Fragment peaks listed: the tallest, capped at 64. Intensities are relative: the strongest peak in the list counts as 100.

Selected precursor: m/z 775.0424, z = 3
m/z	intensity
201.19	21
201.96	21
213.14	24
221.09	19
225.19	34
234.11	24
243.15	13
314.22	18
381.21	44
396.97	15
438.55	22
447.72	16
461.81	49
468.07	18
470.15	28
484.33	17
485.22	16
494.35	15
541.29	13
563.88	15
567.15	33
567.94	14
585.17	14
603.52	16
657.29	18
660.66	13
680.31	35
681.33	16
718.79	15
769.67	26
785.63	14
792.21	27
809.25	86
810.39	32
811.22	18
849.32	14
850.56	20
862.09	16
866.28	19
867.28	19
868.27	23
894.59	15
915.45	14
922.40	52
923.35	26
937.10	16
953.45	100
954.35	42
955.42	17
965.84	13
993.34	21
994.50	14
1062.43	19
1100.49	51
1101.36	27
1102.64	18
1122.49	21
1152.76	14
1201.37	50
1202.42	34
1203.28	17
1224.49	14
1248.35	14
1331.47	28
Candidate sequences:
1) SHNEVLELAETFSNEELFSK, probability 99%
Mods: none; Mass error: +1.6 ppm; Protein match: Cytosolic protein (HMPREF0389_01524, D6GTT5); Organism: Filifactor alocis; Observed mass: 2322.105 Da
Assigned peaks: 225.19 [b2+], 234.11 [y2+], 381.21 [y3+], 461.81 [b8++], 468.07 [b4+], 494.35 [y4+], 567.15 [b5+], 680.31 [b6+], 681.33 [b6+ M+1], 809.25 [b7+], 810.39 [b7+ M+1], 866.28 [y7+], 915.45 [b16++], 922.40 [b8+], 923.35 [b8+ M+1], 953.45 [y8+], 954.35 [y8+ M+1], 993.34 [b9+ or y17++], 1100.49 [y9+], 1101.36 [y9+ M+1], 1122.49 [b10+], 1201.37 [y10+], 1202.42 [y10+ M+1]

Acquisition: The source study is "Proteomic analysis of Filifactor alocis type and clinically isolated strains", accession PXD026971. Biological source: Filifactor alocis. Plate-grown cells (FAA, anaerobic, 3 days) suspended in PBS, digested with PreOmics iST kit; nano-LC C18 (EASY-Spray) 110 min gradient, Orbitrap Fusion DDA, HCD ion trap MS/MS; pooled reference sample for Progenesis label-free quantification. Proteins were digested with trypsin. MS instrument: Orbitrap Fusion | fragmentation: HCD. MS2 resolution: low (0.5 m/z tolerance).